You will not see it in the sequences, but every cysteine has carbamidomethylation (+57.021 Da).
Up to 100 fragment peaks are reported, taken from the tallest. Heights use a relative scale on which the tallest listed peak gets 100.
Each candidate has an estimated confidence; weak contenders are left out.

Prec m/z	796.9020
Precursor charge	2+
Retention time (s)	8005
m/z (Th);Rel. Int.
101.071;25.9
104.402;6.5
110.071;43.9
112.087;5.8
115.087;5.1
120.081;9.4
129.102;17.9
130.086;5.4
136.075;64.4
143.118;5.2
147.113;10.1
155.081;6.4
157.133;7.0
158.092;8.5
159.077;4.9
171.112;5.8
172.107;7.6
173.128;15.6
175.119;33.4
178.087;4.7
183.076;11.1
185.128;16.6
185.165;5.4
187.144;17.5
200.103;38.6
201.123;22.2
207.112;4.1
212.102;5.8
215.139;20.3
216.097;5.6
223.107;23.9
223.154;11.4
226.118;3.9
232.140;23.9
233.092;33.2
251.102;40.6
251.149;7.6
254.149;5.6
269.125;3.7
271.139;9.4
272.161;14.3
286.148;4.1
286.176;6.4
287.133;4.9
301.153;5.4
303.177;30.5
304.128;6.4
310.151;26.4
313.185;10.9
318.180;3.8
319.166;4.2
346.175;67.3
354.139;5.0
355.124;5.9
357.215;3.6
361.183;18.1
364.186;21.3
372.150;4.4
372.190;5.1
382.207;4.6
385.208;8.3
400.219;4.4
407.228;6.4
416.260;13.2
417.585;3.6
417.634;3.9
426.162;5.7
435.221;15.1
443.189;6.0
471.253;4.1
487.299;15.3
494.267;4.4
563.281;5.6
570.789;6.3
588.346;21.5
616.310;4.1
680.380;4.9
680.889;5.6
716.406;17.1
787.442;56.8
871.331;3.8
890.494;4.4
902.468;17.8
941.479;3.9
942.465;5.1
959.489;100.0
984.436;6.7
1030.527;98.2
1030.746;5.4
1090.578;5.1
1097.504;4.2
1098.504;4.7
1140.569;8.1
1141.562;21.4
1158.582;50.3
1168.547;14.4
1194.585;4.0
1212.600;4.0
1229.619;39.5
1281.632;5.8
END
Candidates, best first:
* YSLAQAGDAQTALAGR	99%
PTMs: none | Molecular formula: C67H109N21O24 | Monoisotopic mass: 1591.7954 Da | Matched intensity: 73% | Bond coverage: 14 of 15 | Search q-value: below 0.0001 | Source protein: Oxidoreductase, zinc-binding dehydrogenase family protein (L490_1684, A0ABR4RC51) | Organism: Bordetella bronchiseptica | Observed mass: 1591.789 Da
Identified fragments:
101.071,Q immonium
112.087,R-NH3 immonium
136.075,Y immonium
157.133,internal LA-CO
158.092,y(1)-NH3
172.107,internal AQ-CO
173.128,internal SL-CO
175.119,y(1)
185.128,internal LA
200.103,internal AQ
201.123,internal SL
223.107,a(2)
232.140,y(2)
233.092,b(2)-H2O
251.102,b(2)
254.149,internal SLA-H2O
271.139,internal AQA
272.161,internal SLA
286.148,y(3)-NH3
286.176,internal TAL
301.153,internal AQT
303.177,y(3)
313.185,internal LAQ
346.175,b(3)-H2O
357.215,internal TALA
364.186,b(3)
372.150,internal QAGD
372.190,internal AQTA
400.219,internal SLAQ
407.228,a(4)
416.260,y(4)
435.221,b(4)
487.299,y(5)
563.281,b(5)
570.789,y(12)-H2O++
588.346,y(6)
616.310,b(6)-H2O
716.406,y(7)
787.442,y(8)
902.468,y(9)
941.479,y(10)-H2O
942.465,y(10)-NH3
959.489,y(10)
1030.527,y(11)
1140.569,y(12)-H2O
1141.562,y(12)-NH3
1158.582,y(12)
1212.600,y(13)-NH3
1229.619,y(13)

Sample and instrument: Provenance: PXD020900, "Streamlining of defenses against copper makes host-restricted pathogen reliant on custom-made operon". The sample material stems from Bordetella bronchiseptica. French press lysis; ultracentrifugation into soluble and insoluble fractions; short SDS-PAGE stacking, one gel slice per sample, in-gel trypsin digestion; nanoLC C18 500 mm, 170 min gradient; Q Exactive HCD top-15 DDA. Conditions of this sample: material: cells; medium: Stainer-Scholte medium. The digestion used trypsin. MS used: Q Exactive.